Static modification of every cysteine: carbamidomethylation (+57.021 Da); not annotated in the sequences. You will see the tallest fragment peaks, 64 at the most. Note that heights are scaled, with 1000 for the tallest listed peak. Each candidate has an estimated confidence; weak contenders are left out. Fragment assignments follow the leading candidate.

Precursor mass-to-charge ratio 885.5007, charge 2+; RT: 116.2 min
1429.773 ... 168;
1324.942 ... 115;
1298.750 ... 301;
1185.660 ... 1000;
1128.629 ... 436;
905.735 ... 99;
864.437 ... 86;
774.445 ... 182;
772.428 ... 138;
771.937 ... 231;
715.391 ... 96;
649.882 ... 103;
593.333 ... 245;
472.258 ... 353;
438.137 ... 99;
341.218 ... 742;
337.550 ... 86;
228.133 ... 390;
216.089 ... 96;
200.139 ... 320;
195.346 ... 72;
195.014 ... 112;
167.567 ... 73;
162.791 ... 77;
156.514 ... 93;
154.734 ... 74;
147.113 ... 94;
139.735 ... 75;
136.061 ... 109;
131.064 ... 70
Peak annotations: [(774.445, "y7"), (1128.629, "y11"), (1185.660, "y12"), (593.333, "y12^2"), (1298.750, "y13"), (649.882, "y13^2"), (1429.773, "y14"), (715.391, "y14^2"), (771.937, "y15^2"), (228.133, "b2"), (341.218, "b3"), (472.258, "b4"), (200.139, "a2")]
Peptide matches:
1. NILMIGPTGVGKTEIAR: highly likely, 90%
Modifications: none
Chemical formula: C77H136N22O23S
Precursor error: -0.1 ppm
Explained intensity: 74%
Bond coverage: 6 of 16
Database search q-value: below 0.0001
Source protein: ATP-dependent protease ATPase subunit HslU (hslU, P63796)
Position in protein: 56-72
Protein's organism: Staphylococcus aureus
Residues whose order the peaks leave open: N1-I2, P7-V10, G11-R17

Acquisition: The sample was prepared from Staphylococcus aureus. Sample conditions: material: cytoplasmic proteins; method: label-free nanoLC-MS/MS. Proteins were proteolysed with trypsin.